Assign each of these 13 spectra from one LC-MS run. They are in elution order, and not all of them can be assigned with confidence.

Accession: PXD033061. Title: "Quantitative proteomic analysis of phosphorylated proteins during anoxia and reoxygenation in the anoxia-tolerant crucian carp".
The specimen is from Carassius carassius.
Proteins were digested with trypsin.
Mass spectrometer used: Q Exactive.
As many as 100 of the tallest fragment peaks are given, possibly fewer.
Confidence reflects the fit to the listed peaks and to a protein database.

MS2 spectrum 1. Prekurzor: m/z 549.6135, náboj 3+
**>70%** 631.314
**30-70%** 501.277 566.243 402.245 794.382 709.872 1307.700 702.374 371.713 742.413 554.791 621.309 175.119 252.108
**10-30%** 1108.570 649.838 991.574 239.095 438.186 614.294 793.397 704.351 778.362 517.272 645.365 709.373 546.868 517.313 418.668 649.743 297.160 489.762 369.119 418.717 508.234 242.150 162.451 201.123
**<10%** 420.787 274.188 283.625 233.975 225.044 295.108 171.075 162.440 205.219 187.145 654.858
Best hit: IQAKPES(+79.97)APQTLQR
Estimated confidence: 0.90
Runners-up: nothing close
Ion assignments: y12-H3PO4 at 1307.700 | y6++ at 371.713 | y6 at 742.413 | y10-H3PO4++ at 554.791 | y1 at 175.119 | y10-H3PO4 at 1108.570 | y5 at 645.365 | y4 at 517.313 | b2 at 242.150

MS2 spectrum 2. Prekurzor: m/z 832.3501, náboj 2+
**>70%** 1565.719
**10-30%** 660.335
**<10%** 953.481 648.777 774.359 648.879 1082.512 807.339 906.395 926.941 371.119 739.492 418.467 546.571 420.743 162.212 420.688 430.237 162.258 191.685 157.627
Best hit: DS(+79.97)ADLEGHVTESAPR
Estimated confidence: 0.90
Runners-up: nothing close
Ion assignments: y6 at 660.335 | y9 at 953.481 | y10 at 1082.512 | b8-H3PO4 at 807.339 | b9-H3PO4 at 906.395 | b4-H3PO4 at 371.119 | y4 at 430.237

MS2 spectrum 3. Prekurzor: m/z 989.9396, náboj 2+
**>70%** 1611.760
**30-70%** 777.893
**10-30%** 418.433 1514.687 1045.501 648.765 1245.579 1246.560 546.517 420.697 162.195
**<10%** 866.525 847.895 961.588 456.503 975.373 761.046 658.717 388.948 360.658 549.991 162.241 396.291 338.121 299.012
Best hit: S(+79.97)VTPPTAAEPDTTQSGPSR
Estimated confidence: 0.40
Runners-up: SVT(+79.97)PPTAAEPDTTQSGPSR (confidence 0.15)
Ion assignments (top candidate): y16 at 1611.760 | y15 at 1514.687 | y10 at 1045.501 | y12 at 1245.579 | y17-H2O++ at 847.895

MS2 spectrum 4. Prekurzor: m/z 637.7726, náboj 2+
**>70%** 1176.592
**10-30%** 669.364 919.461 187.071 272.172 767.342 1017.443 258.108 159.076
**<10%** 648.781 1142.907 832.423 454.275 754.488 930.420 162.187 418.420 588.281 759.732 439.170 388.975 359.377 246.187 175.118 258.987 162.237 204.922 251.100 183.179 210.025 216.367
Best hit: DAASYSQLS(+79.97)PR
Estimated confidence: 0.99
Runners-up: nothing close
Ion assignments: y6-H3PO4 at 669.364 | y8-H3PO4 at 919.461 | b2 at 187.071 | y2 at 272.172 | y6 at 767.342 | y8 at 1017.443 | b3 at 258.108 | a2 at 159.076 | y7-H3PO4 at 832.423 | y4-H3PO4 at 454.275 | y3 at 439.170 | y1 at 175.118 | int. SY at 251.100

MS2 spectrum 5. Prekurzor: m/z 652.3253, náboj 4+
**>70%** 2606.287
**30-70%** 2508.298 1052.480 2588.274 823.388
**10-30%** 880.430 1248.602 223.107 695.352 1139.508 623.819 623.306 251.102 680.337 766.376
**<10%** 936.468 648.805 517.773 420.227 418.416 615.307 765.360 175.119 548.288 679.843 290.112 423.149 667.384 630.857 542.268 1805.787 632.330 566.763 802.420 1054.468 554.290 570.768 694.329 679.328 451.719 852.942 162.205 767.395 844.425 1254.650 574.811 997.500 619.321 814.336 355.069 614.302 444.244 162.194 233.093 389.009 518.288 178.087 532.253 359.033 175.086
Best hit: RS(+79.97)SALVAHTELLPSQLGSHETHR
Estimated confidence: 0.50
Runners-up: RSS(+79.97)ALVAHTELLPSQLGSHETHR (confidence 0.50)
Ion assignments (top candidate): p at 2606.287 | y7 at 823.388 | y11 at 1248.602 | b11++ at 623.306 | y8 at 936.468 | b10-H3PO4++ at 517.773 | b7 at 765.360 | y1 at 175.119 | b12++ at 679.843 | b7-H3PO4 at 667.384 | b12-H3PO4++ at 630.857 | y4 at 542.268 | b10++ at 566.763 | y14++ at 802.420 | b6 at 694.329 | y5 at 679.328 | b8++ at 451.719 | y15++ at 852.942 | y15-NH3++ at 844.425 | y18-H2O++ at 997.500 | b11-H2O++ at 614.302
Probable co-eluting peptide: YSGDGGAFQC(+57.02)LK/2 at m/z 651.79, with b2 at 251.102 | y3 at 420.227 | b4 at 423.149 | y4 at 548.288 | y5 at 695.352 | y10 at 1052.480

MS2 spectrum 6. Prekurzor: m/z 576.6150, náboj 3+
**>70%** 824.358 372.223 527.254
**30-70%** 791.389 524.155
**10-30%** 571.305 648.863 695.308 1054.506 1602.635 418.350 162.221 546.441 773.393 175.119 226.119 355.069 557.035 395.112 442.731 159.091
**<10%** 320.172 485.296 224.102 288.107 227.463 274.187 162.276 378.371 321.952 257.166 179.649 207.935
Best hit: KELEAYGIEC(+57.02)YPQK
Estimated confidence: 0.90
Runners-up: nothing close
Ion assignments: y6 at 824.358 | y3 at 372.223 | b7 at 791.389 | b5 at 571.305 | y5 at 695.308 | int. PQ at 226.119

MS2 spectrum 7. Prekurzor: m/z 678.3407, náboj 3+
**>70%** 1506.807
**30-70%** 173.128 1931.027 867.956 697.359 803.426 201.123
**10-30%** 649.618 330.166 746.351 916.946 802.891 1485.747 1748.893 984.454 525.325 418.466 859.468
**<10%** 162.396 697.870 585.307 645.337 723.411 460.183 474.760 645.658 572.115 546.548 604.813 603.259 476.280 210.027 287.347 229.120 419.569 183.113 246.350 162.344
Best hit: SLEVLSVTEQGS(+79.97)PTPPRR
Estimated confidence: 0.50
Runners-up: SLEVLSVTEQGSPT(+79.97)PPRR (confidence 0.30); SLEVLS(+79.97)VTEQGSPTPPRR (confidence 0.05)
Ion assignments (top candidate): y14-H3PO4 at 1506.807 | a2 at 173.128 | y16-H3PO4++ at 867.956 | y13-H3PO4++ at 697.359 | b2 at 201.123 | b3 at 330.166 | y13++ at 746.351 | y16++ at 916.946 | y14++ at 802.891 | y4 at 525.325 | int. EV at 229.120 | b2-H2O at 183.113

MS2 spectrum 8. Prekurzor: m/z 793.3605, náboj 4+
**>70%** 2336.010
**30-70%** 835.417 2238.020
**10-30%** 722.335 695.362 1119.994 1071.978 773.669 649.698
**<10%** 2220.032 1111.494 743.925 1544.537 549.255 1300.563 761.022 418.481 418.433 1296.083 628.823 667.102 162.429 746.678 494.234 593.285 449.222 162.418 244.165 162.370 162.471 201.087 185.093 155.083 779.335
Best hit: KYSDVEIPPSATGYSYAEDSDSGARS(+79.97)PLK
Estimated confidence: 0.40
Runners-up: KYSDVEIPPSATGYSYAEDS(+79.97)DSGARSPLK (confidence 0.10); KYSDVEIPPSATGYSYAEDSDS(+79.97)GARSPLK (confidence 0.05)
Ion assignments (top candidate): y22 at 2336.010 | b7 at 835.417 | y22-H3PO4 at 2238.020 | b6 at 722.335 | y21++ at 1119.994 | b20-H2O++ at 1071.978 | y10++ at 549.255 | b5 at 593.285 | int. AE at 201.087 | int. PS at 185.093 | y22+++ at 779.335

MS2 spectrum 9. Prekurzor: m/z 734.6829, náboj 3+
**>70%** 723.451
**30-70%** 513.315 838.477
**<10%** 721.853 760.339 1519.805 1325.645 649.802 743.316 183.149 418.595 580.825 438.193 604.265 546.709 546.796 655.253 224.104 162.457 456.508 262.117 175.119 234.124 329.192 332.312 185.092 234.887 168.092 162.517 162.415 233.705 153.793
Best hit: NFNQGQAPSS(+79.97)PGVDPIPLQR
Estimated confidence: 0.85
Runners-up: nothing close
Ion assignments: y6 at 723.451 | y4 at 513.315 | y7 at 838.477 | y13++ at 721.853 | b7 at 760.339 | b7-NH3 at 743.316 | y11-H3PO4++ at 580.825 | b2 at 262.117 | y1 at 175.119 | a2 at 234.124 | int. PS at 185.092

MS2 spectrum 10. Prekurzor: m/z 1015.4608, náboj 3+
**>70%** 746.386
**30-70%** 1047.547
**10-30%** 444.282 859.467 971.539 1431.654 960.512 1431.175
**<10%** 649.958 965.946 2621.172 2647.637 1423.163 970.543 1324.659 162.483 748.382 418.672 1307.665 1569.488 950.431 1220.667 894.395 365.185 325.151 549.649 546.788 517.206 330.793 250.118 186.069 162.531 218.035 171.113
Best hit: IS(+79.97)LNDEEEEKGPEGLNYSTLPGNIMSK
Estimated confidence: 0.60
Runners-up: nothing close
Ion assignments: y7 at 746.386 | y10 at 1047.547 | y8 at 859.467 | y9 at 960.512 | y12 at 1324.659 | b17-H3PO4++ at 950.431 | y3 at 365.185 | int. GL at 171.113

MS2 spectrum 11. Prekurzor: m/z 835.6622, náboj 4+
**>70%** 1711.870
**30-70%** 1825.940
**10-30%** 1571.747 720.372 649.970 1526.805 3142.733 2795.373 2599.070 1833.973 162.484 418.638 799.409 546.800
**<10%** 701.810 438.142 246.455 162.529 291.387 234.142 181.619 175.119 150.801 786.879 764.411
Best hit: VYSRGS(+79.97)VVMVDEIINASPPHYRFPEAGLR
Estimated confidence: 0.35
Runners-up: VYS(+79.97)RGSVVMVDEIINASPPHYRFPEAGLR (confidence 0.35); VY(+79.97)SRGSVVMVDEIINASPPHYRFPEAGLR (confidence 0.20)
Ion assignments (top candidate): y15 at 1711.870 | y12++ at 720.372 | y13 at 1526.805 | b24 at 2795.373 | y14++ at 799.409 | b12++ at 701.810 | y1 at 175.119

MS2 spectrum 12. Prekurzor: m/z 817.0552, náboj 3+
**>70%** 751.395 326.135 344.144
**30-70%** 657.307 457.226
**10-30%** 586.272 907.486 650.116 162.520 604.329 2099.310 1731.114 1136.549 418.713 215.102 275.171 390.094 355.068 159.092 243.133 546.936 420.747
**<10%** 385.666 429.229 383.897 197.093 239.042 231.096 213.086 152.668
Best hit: (+42.01)-ATEIEAWSTGPQNDGVFSLEQK
Estimated confidence: 0.90
Runners-up: nothing close
Ion assignments: y6 at 751.395 | b3-H2O at 326.135 | b3 at 344.144 | b6 at 657.307 | b4 at 457.226 | b5 at 586.272 | y8 at 907.486 | y5 at 604.329 | y10 at 1136.549 | b2 at 215.102 | y2 at 275.171 | imm. W at 159.092 | int. EI at 243.133 | a4 at 429.229 | b2-H2O at 197.093 | int. TE at 231.096 | int. TE-H2O at 213.086

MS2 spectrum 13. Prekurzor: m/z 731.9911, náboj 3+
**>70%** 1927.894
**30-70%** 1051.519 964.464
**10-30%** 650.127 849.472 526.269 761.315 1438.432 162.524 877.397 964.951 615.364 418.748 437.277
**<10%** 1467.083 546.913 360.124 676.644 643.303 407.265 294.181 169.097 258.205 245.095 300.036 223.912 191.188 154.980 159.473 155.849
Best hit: S(+79.97)VPMDM(+15.99)SSLVSDSFAHLFK
Estimated confidence: 0.45
Runners-up: S(+79.97)VPM(+15.99)DMSSLVSDSFAHLFK (confidence 0.40)
Ion assignments (top candidate): y17 at 1927.894 | y9 at 1051.519 | y17++ at 964.464 | y7 at 849.472 | y9++ at 526.269 | y5 at 615.364 | y17+++ at 643.303 | y3 at 407.265 | y2 at 294.181 | b2-H3PO4 at 169.097